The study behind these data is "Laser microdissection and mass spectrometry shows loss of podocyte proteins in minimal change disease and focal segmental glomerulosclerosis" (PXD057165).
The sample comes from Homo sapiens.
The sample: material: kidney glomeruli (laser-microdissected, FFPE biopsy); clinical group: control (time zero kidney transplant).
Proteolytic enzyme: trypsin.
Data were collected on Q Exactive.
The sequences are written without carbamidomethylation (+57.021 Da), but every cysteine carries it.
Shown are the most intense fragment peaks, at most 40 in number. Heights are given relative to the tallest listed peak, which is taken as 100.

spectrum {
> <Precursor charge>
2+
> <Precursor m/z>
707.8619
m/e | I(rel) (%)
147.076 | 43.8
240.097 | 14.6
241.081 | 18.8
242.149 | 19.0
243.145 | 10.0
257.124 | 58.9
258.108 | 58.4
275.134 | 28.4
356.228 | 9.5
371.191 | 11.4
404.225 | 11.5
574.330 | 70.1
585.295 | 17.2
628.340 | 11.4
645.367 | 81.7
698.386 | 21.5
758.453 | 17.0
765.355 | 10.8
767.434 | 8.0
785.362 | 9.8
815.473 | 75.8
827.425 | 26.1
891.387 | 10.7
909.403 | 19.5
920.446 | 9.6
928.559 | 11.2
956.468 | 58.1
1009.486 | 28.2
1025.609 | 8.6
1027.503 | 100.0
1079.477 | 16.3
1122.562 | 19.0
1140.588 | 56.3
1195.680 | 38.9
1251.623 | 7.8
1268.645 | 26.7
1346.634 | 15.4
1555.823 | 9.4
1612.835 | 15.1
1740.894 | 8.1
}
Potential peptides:
* NKLNDLEEALQQ, 99%
Theoretical neutral mass: 1413.7100 Da
Backbone bonds with an ion: 9 of 11
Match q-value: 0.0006
Order not shown by the fragments: N1-K2, N4-D5
Assignments:
147.076 → y1
242.149 → int. LQ
243.145 → b2
257.124 → y2-H2O
258.108 → y2-NH3
275.134 → y2
356.228 → b3
371.191 → y3-NH3
585.295 → b5
698.386 → b6
827.425 → b7
956.468 → b8
1009.486 → b9-H2O
1027.503 → b9
1140.588 → b10
1251.623 → b11-NH3
1268.645 → b11